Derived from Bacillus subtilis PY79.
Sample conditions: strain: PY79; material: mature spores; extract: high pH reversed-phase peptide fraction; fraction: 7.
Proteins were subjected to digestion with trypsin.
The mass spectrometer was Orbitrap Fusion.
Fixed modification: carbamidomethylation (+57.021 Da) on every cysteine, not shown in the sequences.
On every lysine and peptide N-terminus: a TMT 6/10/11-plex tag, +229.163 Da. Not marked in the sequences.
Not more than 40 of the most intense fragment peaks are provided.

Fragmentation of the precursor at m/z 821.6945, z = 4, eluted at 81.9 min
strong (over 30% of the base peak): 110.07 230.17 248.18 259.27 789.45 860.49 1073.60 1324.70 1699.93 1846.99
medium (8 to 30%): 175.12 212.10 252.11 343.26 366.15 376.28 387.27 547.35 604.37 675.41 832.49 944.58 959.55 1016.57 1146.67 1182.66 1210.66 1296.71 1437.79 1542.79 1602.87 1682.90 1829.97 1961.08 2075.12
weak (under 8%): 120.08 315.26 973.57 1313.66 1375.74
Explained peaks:
175.12: y1
387.27: y3
1146.67: y8
1375.74: y10
1602.87: y12
1699.93: y13
1846.99: y14
343.26: b1
547.35: b3
604.37: b4
675.41: b5
789.45: b6
860.49: b7
959.55: b8
1016.57: b9
1073.60: b10
1210.66: b11
1324.70: b12
1437.79: b13
1682.90: y13-NH3
1829.97: y14-NH3
315.26: a1
832.49: a7
1182.66: a11
1296.71: a12
212.10: internal-PN
252.11: internal-HN
366.15: internal-GGHN
110.07: H immonium
120.08: F immonium
230.17: cleaved tag
Best match: IGFGANAVGGHNLFPNLNDETGKDLVR
Assignment confidence: firm
Mods: only the fixed ones
Elemental formula: C140[13C]8H233N39[15N]2O43
Theoretical neutral mass: 3282.7515 Da
Error: -0.8 ppm
Explained intensity: 76%
Cleavages seen: 18 of 26
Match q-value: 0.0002
Protein's organism: Bacillus subtilis
Measured neutral mass: 3282.749 Da
Residues the ladder does not order: G2-F3, N16-L17, N18-D19, E20-D24, L25-V26